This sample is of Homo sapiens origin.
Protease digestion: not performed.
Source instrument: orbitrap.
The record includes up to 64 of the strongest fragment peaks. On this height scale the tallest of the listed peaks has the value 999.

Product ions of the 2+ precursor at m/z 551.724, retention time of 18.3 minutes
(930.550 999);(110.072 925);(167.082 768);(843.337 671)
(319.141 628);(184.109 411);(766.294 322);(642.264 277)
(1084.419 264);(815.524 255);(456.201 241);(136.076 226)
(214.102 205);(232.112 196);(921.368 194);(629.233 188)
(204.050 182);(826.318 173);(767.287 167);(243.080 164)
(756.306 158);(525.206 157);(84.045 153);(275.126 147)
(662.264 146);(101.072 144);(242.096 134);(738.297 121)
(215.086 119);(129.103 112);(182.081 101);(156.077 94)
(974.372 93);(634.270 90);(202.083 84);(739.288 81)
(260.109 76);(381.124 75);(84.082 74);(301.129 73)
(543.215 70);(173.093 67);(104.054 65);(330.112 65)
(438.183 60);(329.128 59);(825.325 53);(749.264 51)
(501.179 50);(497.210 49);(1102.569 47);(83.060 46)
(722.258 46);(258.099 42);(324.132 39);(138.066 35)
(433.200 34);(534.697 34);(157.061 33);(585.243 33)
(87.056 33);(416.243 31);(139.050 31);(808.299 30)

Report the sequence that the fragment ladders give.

The precursor at m/z 551.724 with charge 2+ has a neutral mass of 1101.433 Da.

The y ladder begins at 19.018 (water plus a proton) and is read from the C-terminus:
y1 182.081: +163.063 = Y
y2 319.141: +137.060 = H
y3 456.201: +137.060 = H
y4 585.243: +129.042 = E
y5 642.264: +57.021 = G
y6 756.306: +114.042 = N
y7 843.337: +87.031 = S
y8 974.372: +131.035 = M
Delta (MH+ - last y): 128.07 = Q

b series, read from the N-terminus, beginning at a proton (1.007):
b2 260.109: +259.102 = a mass that would fit C + R, or M + Q
b? 921.368: +661.259 = an unread stretch
Delta mass, final b ion to full peptide (MH+ minus water): 163.06 = Y

QMSNGEHHY matches; calculated mass 1101.430 Da.

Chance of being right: 0.99
Marked peaks:
m/z 84.045: imm(E-H2O)
m/z 87.056: imm(N)
m/z 101.072: a1
m/z 104.054: imm(M)
m/z 110.072: imm(H)
m/z 136.076: imm(Y)
m/z 182.081: y1
m/z 202.083: int SN
m/z 232.112: a2
m/z 242.096: b2-H2O
m/z 243.080: b2-NH3
m/z 260.109: b2
m/z 275.126: int HH
m/z 301.129: y2-H2O
m/z 319.141: y2
m/z 324.132: int GEH
m/z 329.128: b3-H2O
m/z 330.112: b3-NH3
m/z 456.201: y3
m/z 501.179: b5-NH3
m/z 543.215: precursor-NH3 2+
m/z 585.243: y4
m/z 629.233: b6-H2O
m/z 642.264: y5
m/z 738.297: y6-H2O
m/z 739.288: y6-NH3
m/z 756.306: y6
m/z 766.294: b7-H2O
m/z 767.287: b7-NH3
m/z 825.325: y7-H2O
m/z 826.318: y7-NH3
m/z 843.337: y7
m/z 921.368: b8
m/z 974.372: y8